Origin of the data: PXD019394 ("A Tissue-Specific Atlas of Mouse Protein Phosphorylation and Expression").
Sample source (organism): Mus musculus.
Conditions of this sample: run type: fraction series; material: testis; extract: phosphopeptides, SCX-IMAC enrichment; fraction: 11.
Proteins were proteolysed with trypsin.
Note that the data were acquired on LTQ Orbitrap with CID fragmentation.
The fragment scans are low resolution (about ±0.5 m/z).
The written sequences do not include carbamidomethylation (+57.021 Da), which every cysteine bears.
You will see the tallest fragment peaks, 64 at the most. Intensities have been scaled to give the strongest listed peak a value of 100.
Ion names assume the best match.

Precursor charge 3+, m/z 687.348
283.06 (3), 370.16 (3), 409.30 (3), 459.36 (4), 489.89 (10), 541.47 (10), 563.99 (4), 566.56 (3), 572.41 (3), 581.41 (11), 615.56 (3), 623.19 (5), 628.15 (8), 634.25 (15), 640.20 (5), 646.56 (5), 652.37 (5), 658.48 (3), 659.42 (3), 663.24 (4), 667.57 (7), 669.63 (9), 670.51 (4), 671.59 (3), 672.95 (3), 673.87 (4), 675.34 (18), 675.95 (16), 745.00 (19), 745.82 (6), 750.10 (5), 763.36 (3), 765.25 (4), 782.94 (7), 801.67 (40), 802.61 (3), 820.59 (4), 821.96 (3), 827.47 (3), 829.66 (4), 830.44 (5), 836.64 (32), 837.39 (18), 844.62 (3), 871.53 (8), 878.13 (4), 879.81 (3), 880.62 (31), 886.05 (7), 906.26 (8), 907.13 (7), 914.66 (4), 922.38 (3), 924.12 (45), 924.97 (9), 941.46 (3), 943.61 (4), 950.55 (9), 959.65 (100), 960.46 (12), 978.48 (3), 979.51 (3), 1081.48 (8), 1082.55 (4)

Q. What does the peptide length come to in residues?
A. Its length is 19 residues.

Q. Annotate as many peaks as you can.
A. 745.00 is y12²⁺; 801.67 is y13²⁺; 836.64 is y14²⁺; 880.62 is y15²⁺; 924.12 is y16²⁺; 959.65 is y17²⁺; 459.36 is b6; 572.41 is b7; 943.61 is b18²⁺; 950.55 is y17-H2O²⁺; 370.16 is b5-H2O

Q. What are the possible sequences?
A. AAASSALEDLDLSREEVQR (confidence 0.99)

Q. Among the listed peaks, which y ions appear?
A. y12, y13, y14, y15, y16 and y17.

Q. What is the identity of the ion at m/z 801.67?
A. m/z 801.67 is identified as y13²⁺, representing the last 13 residues (LEDLDLSREEVQR), charge 2+.